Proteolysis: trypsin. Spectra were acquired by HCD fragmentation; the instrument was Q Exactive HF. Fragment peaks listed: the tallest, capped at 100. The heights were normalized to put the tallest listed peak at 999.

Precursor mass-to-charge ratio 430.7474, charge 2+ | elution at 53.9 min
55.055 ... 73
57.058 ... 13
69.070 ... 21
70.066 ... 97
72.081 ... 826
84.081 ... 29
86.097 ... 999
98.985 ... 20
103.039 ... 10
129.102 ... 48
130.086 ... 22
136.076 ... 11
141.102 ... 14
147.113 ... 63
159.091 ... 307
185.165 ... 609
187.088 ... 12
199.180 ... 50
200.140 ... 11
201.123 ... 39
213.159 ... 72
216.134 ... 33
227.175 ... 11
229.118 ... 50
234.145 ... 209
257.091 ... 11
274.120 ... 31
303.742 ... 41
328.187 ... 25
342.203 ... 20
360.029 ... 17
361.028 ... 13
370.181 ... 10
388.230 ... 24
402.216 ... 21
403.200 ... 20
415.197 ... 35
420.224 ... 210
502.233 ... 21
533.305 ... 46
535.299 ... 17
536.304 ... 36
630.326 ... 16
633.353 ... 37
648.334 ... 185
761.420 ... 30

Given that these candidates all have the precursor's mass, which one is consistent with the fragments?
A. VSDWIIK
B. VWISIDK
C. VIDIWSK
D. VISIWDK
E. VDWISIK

The answer is VIDIWSK, option C.

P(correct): 99%
Ion assignments:
86.097  imm. L/I
72.081  imm. V
185.165  a2+
159.091  imm. W
420.224  y3+
234.145  y2+
648.334  y5+
213.159  b2+
147.113  y1+
229.118  int ID
129.102  y1-H2O+
533.305  y4+
201.123  int ID-CO
415.197  int DIW
216.134  y2-H2O+
274.120  int WS
761.420  y6+
84.081  imm. K-NH3
328.187  b3+
130.086  y1-NH3+
402.216  y3-H2O+
502.233  int DIWS
403.200  y3-NH3+
342.203  int IDI
630.326  y5-H2O+